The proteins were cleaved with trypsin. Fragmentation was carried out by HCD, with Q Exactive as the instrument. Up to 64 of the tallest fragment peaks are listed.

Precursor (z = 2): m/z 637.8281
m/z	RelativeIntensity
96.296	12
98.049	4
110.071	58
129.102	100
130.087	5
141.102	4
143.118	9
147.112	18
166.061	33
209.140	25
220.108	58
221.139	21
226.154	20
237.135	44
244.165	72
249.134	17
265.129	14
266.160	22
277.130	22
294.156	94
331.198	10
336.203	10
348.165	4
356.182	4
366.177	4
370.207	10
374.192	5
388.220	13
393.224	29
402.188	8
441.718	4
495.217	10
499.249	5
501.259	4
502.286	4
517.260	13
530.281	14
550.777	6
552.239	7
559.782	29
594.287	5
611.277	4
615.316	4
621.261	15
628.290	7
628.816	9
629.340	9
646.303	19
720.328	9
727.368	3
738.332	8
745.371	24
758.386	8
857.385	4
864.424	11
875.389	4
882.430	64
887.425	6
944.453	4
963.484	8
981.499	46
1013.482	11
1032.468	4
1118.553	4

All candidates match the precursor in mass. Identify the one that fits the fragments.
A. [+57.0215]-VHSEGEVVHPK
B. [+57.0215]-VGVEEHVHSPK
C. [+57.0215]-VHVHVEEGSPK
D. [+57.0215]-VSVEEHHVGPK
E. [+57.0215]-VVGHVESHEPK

Candidate C: [+57.0215]-VHVHVEEGSPK. The counts of b and y ions that match are 6 for A, 6 for B, 18 for C, 6 for D and 4 for E.

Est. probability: 85%
Labelled peaks: 147.11 is y1 | 244.17 is y2 | 331.20 is y3 | 388.22 is y4 | 517.26 is y5 | 646.30 is y6 | 745.37 is y7 | 882.43 is y8 | 441.72 is y8^2 | 981.50 is y9 | 1118.55 is y10 | 559.78 is y10^2 | 294.16 is b2 | 393.22 is b3 | 530.28 is b4 | 758.39 is b6 | 887.43 is b7 | 944.45 is b8 | 130.09 is y1-NH3 | 226.15 is y2-H2O | 370.21 is y4-H2O | 499.25 is y5-H2O | 628.29 is y6-H2O | 727.37 is y7-H2O | 864.42 is y8-H2O | 963.48 is y9-H2O | 550.78 is y10-H2O^2 | 1013.48 is b9-H2O | 129.10 is a1 | 266.16 is a2 | 502.29 is a4 | 628.82 is prec-H2O^2 | 209.14 is internal HV-CO | 237.14 is internal HV | 336.20 is internal VHV | 348.17 is internal HVE-H2O | 366.18 is internal HVE | 374.19 is internal HVH | 495.22 is internal HVEE | 110.07 is immonium H